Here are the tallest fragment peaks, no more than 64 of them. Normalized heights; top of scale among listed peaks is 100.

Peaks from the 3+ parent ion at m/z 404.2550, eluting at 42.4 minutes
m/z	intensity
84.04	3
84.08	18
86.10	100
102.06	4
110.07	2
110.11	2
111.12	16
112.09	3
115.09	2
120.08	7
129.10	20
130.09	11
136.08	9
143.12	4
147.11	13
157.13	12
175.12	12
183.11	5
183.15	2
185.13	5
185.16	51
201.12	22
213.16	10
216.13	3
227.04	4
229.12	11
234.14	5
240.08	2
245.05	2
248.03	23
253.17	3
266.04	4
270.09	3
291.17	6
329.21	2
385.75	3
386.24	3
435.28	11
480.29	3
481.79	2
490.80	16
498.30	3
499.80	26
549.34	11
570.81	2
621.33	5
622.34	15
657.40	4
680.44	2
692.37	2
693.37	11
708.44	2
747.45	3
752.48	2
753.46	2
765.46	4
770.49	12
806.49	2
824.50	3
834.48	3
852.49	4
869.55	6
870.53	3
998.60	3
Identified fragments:
y1 +K	147.11
y2 +S	234.14
y3 +G	291.17
y6 +RPL	657.40
y6++	329.21
y7 +L	770.49
y7++	385.75
y8 +V	869.55
y8++	435.28
y9 +E	998.60
y9++	499.80
y10++ +V	549.34
b2 +LV	213.16
y1-H2O	129.10
y1-NH3	130.09
y2-H2O	216.13
y4-H2O	386.24
y7-H2O	752.48
y7-NH3	753.46
y9-H2O++	490.80
a2	185.16
int. VE-CO	201.12
int. VE	229.12
int. EVLR	498.30
E-H2O immonium	84.04
K-NH3 immonium	84.08
L/I immonium	86.10
E immonium	102.06
R-NH3 immonium	112.09
Top candidate: LVEVLRPLGSK
Reliability: very high, 99%
Modified residues: none; Monoisotopic mass: 1209.7445 Da; Explained intensity: 68%; Cleavages seen: 8 of 10

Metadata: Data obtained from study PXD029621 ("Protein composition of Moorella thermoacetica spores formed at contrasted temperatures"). Sample species: Moorella thermoacetica ATCC 39073. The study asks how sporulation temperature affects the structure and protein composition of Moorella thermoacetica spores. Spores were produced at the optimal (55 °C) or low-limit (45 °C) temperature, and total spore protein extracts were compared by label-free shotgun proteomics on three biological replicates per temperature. Experimental condition: strain: ATCC 39073; material: spores; treatment: sporulation at 55 °C; medium: meat liver agar; extract: total spore protein extract. Enzyme used for proteolysis: trypsin. The mass spectrometer used was Exactive Plus, with HCD as the fragmentation method.